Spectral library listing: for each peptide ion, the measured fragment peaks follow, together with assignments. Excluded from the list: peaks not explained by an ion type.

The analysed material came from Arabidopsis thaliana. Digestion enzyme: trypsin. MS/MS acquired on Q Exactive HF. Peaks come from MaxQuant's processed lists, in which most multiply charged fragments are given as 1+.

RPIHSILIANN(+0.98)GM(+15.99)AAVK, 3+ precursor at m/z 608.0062
<pre>
- {129.103, 0.04} (y1-H2O)
- {147.112, 0.05} (y1)
- {388.256, 0.04} (y4)
- {504.305, 0.12} (b4)
- {573.327, 0.19} (b5-H2O)
- {591.335, 0.35} (b5)
- {643.339, 0.06} (y7-CH4SO)
- {676.425, 0.34} (a6)
- {686.409, 0.23} (b6-H2O)
- {704.420, 0.78} (b6)
- {707.336, 0.14} (y7)
- {757.384, 0.09} (y8-CH4SO)
- {789.511, 0.17} (a7)
- {817.504, 1.00} (b7)
- {821.383, 0.23} (y8)
- {828.419, 0.13} (y9-CH4SO)
- {892.421, 0.26} (y9)
- {902.596, 0.08} (a8)
- {930.589, 0.17} (b8)
- {1001.625, 0.06} (b9)
- {1005.503, 0.11} (y10)
- {1822.006, 0.20} (precursor)
</pre>
ID confidence: 0.98